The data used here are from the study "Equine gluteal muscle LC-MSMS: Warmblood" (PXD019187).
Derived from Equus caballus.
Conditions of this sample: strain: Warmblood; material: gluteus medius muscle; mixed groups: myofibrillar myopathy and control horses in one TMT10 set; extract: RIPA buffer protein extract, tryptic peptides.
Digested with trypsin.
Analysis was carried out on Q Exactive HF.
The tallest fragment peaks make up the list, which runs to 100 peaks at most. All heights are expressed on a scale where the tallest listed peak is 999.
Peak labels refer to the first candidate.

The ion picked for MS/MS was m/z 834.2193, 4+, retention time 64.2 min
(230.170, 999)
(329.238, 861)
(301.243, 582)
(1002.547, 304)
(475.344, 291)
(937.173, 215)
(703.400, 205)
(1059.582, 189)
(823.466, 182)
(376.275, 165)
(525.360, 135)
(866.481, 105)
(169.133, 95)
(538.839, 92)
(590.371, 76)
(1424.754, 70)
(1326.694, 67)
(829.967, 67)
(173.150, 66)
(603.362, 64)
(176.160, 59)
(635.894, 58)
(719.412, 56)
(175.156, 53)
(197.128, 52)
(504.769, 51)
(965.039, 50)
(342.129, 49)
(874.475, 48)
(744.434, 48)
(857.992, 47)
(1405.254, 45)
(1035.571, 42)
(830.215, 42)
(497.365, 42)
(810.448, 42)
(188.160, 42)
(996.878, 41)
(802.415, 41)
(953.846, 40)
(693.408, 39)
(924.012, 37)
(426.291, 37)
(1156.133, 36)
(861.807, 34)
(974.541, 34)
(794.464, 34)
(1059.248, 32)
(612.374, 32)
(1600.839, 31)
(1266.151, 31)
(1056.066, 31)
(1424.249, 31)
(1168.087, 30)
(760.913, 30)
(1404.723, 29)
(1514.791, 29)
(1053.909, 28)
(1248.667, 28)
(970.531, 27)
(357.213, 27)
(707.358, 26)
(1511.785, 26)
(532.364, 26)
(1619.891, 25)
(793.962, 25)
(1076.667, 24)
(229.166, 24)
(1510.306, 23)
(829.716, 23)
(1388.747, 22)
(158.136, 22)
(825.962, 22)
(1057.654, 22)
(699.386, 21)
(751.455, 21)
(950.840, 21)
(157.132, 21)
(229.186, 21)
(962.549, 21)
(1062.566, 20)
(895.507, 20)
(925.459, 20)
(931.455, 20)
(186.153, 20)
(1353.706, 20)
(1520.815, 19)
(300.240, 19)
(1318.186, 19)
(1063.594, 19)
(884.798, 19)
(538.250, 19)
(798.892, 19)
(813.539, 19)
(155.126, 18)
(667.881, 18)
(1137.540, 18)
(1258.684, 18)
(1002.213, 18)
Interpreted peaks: 376.275 [y1 +K(tmt)], 475.344 [y2 +V], 590.371 [y3 +D], 719.412 [y4 +E], 1076.667 [y5 +K(tmt)], 538.839 [y5^2], 603.362 [y6^2 +E], 667.881 [y7^2 +E], 703.400 [y8^2 +A], 1520.815 [y9 +D], 760.913 [y9^2], 1619.891 [y10 +V], 810.448 [y10^2], 874.475 [y11^2 +Q], 924.012 [y12^2 +V], 974.541 [y13^2 +T], 1056.066 [y14^2 +Y], 823.466 [y15^3 +K(tmt)], 861.807 [y16^3 +D], 1405.254 [y18^2 +PE], 937.173 [y18^3], 1002.547 [y20^3 +PV], 329.238 [b1 +(tmt)-V], 426.291 [b2 +P], 525.360 [b3 +V], 751.455 [b5 +PE], 866.481 [b6 +D], 612.374 [b7^2 +K(tmt)], 744.434 [b9^2 +YT], 793.962 [b10^2 +V], 857.992 [b11^2 +Q], 965.039 [b13^2 +VD], 953.846 [b19^3], 301.243 [a1], 497.365 [a3], 829.716 [precursor-H2O^4], 829.967 [precursor-NH3^4], 169.133 [int. PV-CO], 197.128 [int. PV], 342.129 [int. PED], 538.250 [int. PVPED], 699.386 [int. PEDK(tmt)], 895.507 [int. PVPEDK(tmt)], 230.170 [whole tag], 794.464 [b10^2 isotope], 830.215 [precursor-NH3^4 isotope]
First choice: (tmt)-VPVPEDK(tmt)YTVQVDAEEK(tmt)EDVK(tmt)
P(correct): 99%
Formula: C138[13C]16H249N29[15N]4O47
Calculated mass: 3332.8527 Da
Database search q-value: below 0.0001
Source protein: ATP synthase peripheral stalk subunit d (ATP5PD, A0A9L0TAI0)
Species: Equus caballus
Order not shown by the fragments: P4-E5